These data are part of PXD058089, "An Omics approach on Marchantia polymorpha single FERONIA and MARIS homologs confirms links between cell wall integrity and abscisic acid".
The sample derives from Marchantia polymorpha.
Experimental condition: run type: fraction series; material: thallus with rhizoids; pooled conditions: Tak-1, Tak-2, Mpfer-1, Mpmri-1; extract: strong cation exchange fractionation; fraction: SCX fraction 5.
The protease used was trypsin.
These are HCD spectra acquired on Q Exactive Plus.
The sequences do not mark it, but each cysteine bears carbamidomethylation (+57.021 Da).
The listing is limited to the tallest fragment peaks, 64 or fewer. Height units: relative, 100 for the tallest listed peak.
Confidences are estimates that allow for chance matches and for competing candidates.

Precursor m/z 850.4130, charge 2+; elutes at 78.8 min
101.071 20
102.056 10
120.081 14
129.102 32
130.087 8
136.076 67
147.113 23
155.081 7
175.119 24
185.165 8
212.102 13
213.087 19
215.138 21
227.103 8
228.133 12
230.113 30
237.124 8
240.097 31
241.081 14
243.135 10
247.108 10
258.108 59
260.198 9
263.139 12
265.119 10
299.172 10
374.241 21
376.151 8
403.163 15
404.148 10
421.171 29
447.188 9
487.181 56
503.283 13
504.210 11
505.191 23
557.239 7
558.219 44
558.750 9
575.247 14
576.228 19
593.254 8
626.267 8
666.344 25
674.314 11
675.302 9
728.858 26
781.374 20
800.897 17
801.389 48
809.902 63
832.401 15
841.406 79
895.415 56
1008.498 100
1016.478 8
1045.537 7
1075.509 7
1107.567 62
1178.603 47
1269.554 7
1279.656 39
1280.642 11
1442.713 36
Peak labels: 147.113 -> y1 | 260.198 -> y2 | 374.241 -> y3 | 503.283 -> y4 | 666.344 -> y5 | 781.374 -> y6 | 895.415 -> y7 | 1008.498 -> y8 | 1107.567 -> y9 | 1178.603 -> y10 | 1279.656 -> y11 | 1442.713 -> y12 | 258.108 -> b2 | 421.171 -> b3 | 593.254 -> b5 | 129.102 -> y1-18 | 130.087 -> y1-17 | 240.097 -> b2-18 | 241.081 -> b2-17 | 403.163 -> b3-18 | 404.148 -> b3-17 | 504.210 -> b4-18 | 505.191 -> b4-17 | 575.247 -> b5-18 | 576.228 -> b5-17 | 674.314 -> b6-18 | 675.302 -> b6-17 | 101.071 -> a1 | 230.113 -> a2 | 841.406 -> parent-18^2 | 228.133 -> internal LN | 237.124 -> internal YT-28 | 247.108 -> internal YT-18 | 265.119 -> internal YT | 102.056 -> immonium E | 136.076 -> immonium Y
Assignment: QEYTAVLNDYENLK, 0.99
Chemical formula: C75H114N18O27
Calculated monoisotopic mass: 1698.8101 Da
Mass error: +0.8 ppm
Intensity explained: 67%
Bond coverage: 12 of 13